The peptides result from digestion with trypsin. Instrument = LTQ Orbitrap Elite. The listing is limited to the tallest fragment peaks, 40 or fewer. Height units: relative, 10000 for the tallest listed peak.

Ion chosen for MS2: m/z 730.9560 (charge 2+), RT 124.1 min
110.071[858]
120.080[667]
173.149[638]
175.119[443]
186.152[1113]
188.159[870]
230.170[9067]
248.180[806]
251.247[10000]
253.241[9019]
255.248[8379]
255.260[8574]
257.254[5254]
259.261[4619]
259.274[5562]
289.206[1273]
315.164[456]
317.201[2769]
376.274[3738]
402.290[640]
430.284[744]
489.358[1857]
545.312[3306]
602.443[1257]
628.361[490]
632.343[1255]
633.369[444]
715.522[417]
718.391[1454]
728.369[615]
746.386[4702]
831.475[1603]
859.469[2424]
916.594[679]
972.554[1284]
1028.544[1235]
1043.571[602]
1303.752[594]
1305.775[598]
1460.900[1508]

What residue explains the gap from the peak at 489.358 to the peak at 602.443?
Observed difference: 113.085. Matching residue: leucine or isoleucine (L/I). Residue mass: 113.084.

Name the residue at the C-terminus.
Lysine (K).

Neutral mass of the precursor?
By the relation M = (m/z − 1.00728) × 2, M is 1459.897 Da.

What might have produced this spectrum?
(+229.16)-SIN(+0.98)SNILLK(+229.16) - 0.99

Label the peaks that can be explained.
whole tag	230.17
b5	746.39
y1	376.27
b3	545.31
b1	317.20
b6	859.47
y2	489.36
a6	831.48
precursor	1460.90
a5	718.39
b7	972.55
a1	289.21
y3	602.44
b4	632.34
b2	430.28
y6	916.59
a2	402.29
b5-H2O	728.37
int(SNI)	315.16
y4	715.52